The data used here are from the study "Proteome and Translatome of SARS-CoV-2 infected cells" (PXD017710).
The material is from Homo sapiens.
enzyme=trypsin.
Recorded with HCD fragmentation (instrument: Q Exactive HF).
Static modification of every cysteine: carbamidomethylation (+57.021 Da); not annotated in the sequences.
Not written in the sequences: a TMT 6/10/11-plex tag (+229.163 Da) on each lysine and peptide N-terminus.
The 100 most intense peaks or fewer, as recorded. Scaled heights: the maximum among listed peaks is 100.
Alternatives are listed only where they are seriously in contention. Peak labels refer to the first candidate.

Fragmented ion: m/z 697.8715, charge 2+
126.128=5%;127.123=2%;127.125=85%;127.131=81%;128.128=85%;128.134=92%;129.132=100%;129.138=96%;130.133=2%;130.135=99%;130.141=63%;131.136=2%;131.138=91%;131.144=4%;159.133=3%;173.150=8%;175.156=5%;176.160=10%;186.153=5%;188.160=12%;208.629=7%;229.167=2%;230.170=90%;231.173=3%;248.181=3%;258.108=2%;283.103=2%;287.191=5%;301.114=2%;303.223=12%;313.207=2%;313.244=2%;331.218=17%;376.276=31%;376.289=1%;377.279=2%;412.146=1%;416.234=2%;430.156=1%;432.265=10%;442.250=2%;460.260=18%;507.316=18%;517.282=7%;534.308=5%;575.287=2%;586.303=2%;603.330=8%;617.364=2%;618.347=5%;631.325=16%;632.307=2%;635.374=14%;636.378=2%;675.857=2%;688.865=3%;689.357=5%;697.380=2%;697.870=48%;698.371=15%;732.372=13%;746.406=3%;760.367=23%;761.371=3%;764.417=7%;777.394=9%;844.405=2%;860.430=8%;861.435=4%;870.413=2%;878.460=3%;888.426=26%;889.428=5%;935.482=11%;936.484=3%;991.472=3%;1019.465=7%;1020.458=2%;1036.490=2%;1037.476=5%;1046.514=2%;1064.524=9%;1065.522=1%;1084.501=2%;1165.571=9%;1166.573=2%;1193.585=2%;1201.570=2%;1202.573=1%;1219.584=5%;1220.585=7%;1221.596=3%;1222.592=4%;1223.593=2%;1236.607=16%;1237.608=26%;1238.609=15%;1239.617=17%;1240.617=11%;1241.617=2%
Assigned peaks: reporter ion (129.132); reporter ion (130.135); reporter ion (129.138); reporter ion (128.134); reporter ion (131.138); tag ion (230.170); reporter ion (127.125); reporter ion (128.128); reporter ion (127.131); reporter ion (130.141); parent^2 (697.870); y1 (376.276); b6 (888.426); b5 (760.367); b2 (460.260); y2 (507.316); b1 (331.218); b4 (631.325); parent^2 iso1 (698.371); y3 (635.374); a5 (732.372); a1 (303.223); y6 (935.482); a2 (432.265); y7 (1064.524); a4 (603.330); a6 (860.430); b7 (1019.465); b3 (517.282); y4 (764.417); reporter ion (126.128); parent-17^2 (689.357); b6 iso1 (889.428); y3-17 (618.347); reporter ion (131.144); a6 iso1 (861.435); y5 (878.460); a7 (991.472); b5 iso1 (761.371); y4-18 (746.406); y6 iso1 (936.484); parent-18^2 (688.865); tag ion iso1 (231.173); y1 iso1 (377.279); b2-18 (442.250); y7-18 (1046.514); internal EGN-18 (283.103); reporter ion (131.136); internal EGN (301.114); y3 iso1 (636.378); reporter ion (127.123); y3-18 (617.364); internal EQ (258.108); b6-18 (870.413); reporter ion (130.133); y7 iso1 (1065.522); internal EGNE (430.156)
Potential peptides:
1. TEGNEQMK: 99%
Mods: only the fixed ones
Mass error: +0.5 ppm
Share of listed intensity explained: 85%
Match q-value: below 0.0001
Species: Homo sapiens
Observed mass: 1393.728 Da
Residues whose order the peaks leave open: none